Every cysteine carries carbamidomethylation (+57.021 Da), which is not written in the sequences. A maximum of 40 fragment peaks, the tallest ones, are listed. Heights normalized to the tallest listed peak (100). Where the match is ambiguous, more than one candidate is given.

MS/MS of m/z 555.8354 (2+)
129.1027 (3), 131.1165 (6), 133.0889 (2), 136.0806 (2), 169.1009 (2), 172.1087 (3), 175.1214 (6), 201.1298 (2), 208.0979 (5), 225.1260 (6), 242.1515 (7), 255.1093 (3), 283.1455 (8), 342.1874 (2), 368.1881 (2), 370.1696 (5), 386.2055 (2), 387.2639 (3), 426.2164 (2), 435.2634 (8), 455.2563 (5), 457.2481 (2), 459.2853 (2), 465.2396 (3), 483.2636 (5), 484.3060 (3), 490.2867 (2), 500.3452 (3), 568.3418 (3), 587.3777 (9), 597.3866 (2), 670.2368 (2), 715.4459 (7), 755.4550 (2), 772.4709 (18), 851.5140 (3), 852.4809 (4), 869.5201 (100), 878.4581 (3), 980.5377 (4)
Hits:
1) LQPGQSLLVR - almost certain, 99%
Intensity explained: 71%
Bonds covered: 6 of 9
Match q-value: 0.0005
Species: Oryctolagus cuniculus
Measured neutral mass: 1109.656 Da
Residues whose order the peaks leave open: L1-Q2, S6-L7, L8-V9
Assigned peaks:
129.1027 3 n/a
131.1165 6 n/a
133.0889 2 n/a
136.0806 2 n/a
169.1009 2 n/a
172.1087 3 n/a
175.1214 6 y1
201.1298 2 n/a
208.0979 5 n/a
225.1260 6 b2-NH3
242.1515 7 b2
255.1093 3 n/a
283.1455 8 n/a
342.1874 2 n/a
368.1881 2 n/a
370.1696 5 int(PGQS)
386.2055 2 int(GQSL)
387.2639 3 y3
426.2164 2 n/a
435.2634 8 y8++
455.2563 5 n/a
457.2481 2 n/a
459.2853 2 n/a
465.2396 3 n/a
483.2636 5 n/a
484.3060 3 n/a
490.2867 2 y9-H2O++
500.3452 3 n/a
568.3418 3 n/a
587.3777 9 y5
597.3866 2 n/a
670.2368 2 n/a
715.4459 7 y6
755.4550 2 y7-NH3
772.4709 18 y7
851.5140 3 y8-H2O
852.4809 4 y8-NH3
869.5201 100 y8
878.4581 3 n/a
980.5377 4 y9-NH3

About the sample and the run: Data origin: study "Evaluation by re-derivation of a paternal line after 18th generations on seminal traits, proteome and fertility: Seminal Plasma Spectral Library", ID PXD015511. Origin (species): Oryctolagus cuniculus. Enzyme used for proteolysis: trypsin. The spectra were recorded on TripleTOF 5600.